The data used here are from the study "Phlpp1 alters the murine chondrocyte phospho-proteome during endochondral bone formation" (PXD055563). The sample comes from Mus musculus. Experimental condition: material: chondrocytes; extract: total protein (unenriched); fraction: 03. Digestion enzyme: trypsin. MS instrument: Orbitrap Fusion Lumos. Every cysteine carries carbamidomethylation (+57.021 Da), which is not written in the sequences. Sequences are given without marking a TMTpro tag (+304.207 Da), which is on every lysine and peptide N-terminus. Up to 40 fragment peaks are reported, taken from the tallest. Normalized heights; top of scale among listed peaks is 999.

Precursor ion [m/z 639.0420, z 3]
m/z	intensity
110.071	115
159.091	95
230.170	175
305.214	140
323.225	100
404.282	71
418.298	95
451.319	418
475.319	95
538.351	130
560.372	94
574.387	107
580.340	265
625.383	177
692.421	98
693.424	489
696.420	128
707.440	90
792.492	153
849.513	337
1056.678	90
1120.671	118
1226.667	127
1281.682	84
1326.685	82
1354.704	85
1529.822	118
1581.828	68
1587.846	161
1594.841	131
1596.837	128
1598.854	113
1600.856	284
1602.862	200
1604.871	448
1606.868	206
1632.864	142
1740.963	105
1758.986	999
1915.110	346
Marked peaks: no assignments
Match: none found
Neutral mass: 1914.104 Da